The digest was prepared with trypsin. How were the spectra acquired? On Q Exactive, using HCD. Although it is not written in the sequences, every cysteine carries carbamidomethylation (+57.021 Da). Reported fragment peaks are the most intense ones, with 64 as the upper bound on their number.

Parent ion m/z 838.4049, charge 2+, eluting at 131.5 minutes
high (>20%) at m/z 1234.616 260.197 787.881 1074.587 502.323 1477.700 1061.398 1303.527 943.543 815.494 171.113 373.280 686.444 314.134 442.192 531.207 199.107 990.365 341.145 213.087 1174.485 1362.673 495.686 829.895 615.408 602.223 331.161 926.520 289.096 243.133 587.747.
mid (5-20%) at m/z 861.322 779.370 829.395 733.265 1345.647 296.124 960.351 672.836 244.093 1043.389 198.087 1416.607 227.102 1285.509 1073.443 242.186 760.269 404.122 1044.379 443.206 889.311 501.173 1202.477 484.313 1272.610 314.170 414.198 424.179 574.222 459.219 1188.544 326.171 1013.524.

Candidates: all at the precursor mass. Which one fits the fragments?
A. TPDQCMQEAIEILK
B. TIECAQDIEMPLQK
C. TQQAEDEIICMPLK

A
A count of matched b and y ions gives 23 for A, 1 for B and 3 for C.

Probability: 99%
Fragment assignments:
m/z 171.113: a2
m/z 199.107: b2
m/z 213.087: int. PD
m/z 242.186: y2-H2O
m/z 243.133: int. IE
m/z 244.093: int. DQ
m/z 260.197: y2
m/z 289.096: int. QC
m/z 296.124: b3-H2O
m/z 314.134: b3
m/z 314.170: int. EAI
m/z 341.145: int. PDQ
m/z 373.280: y3
m/z 404.122: int. DQC
m/z 414.198: a4
m/z 424.179: b4-H2O
m/z 442.192: b4
m/z 484.313: y4-H2O
m/z 501.173: int. PDQC
m/z 502.323: y4
m/z 602.223: b5
m/z 615.408: y5
m/z 672.836: y11-H2O 2+
m/z 686.444: y6
m/z 733.265: b6
m/z 760.269: int. PDQCMQ
m/z 779.370: y13-NH3 2+
m/z 787.881: y13 2+
m/z 815.494: y7
m/z 829.395: precursor-H2O 2+
m/z 829.895: precursor-NH3 2+
m/z 861.322: b7
m/z 926.520: y8-NH3
m/z 943.543: y8
m/z 990.365: b8
m/z 1043.389: b9-H2O
m/z 1044.379: b9-NH3
m/z 1061.398: b9
m/z 1074.587: y9
m/z 1174.485: b10
m/z 1234.616: y10
m/z 1285.509: b11-H2O
m/z 1303.527: b11
m/z 1345.647: y11-NH3
m/z 1362.673: y11
m/z 1416.607: b12
m/z 1477.700: y12